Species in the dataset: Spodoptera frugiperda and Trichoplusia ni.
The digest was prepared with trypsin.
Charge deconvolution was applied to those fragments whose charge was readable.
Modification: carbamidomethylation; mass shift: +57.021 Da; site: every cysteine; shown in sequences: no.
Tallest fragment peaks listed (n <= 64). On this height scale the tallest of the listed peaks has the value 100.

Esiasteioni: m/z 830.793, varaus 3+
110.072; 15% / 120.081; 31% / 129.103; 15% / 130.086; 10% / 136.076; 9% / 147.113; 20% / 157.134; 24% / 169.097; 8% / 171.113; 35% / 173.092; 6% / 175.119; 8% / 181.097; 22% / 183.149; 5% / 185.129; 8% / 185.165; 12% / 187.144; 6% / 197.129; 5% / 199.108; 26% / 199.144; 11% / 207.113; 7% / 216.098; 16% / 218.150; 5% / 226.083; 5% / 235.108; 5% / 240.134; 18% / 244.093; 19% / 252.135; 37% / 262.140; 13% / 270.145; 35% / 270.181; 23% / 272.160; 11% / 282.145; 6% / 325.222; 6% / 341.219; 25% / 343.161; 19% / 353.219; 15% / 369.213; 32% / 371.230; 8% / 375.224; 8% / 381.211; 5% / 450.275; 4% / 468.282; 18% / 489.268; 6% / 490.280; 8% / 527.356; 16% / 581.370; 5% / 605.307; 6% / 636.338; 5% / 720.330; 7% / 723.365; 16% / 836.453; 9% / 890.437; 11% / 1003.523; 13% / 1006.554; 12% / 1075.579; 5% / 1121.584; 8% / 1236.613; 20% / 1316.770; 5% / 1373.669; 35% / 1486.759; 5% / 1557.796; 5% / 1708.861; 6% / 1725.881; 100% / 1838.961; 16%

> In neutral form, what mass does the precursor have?
The neutral mass is 2489.357 Da, from (m/z − 1.00728) × 3.

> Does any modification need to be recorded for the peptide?
No modification to report.

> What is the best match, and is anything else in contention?
* ALPTAVVIPAALHDDGIISFNLDK [99%]

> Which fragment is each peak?
147.113 y1+, 262.140 y2+, 375.224 y3+, 489.268 y4+, 636.338 y5+, 723.365 y6+, 836.453 y7+, 1006.554 y9+, 1121.584 y10+, 1236.613 y11+, 1373.669 y12+, 1486.759 y13+, 1557.796 y14+, 1725.881 y16+, 1838.961 y17+, 185.129 b2+, 129.103 y1-H2O+, 130.086 y1-NH3+, 1708.861 y16-NH3+, 157.134 a2+, 240.134 internal PAA, 252.135 internal PTA-H2O, 270.145 internal PTA, 270.181 internal AVV, 272.160 internal TAV, 343.161 internal NLD, 353.219 internal IPAA, 369.213 internal PTAV, 371.230 internal TAVV, 468.282 internal PTAVV, 490.280 internal PAALH, 581.370 internal PTAVVI, 605.307 internal PAALHD, 110.072 immonium H, 120.081 immonium F

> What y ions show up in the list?
y1, y2, y3, y4, y5, y6, y7, y9, y10, y11, y12, y13, y14, y16 and y17.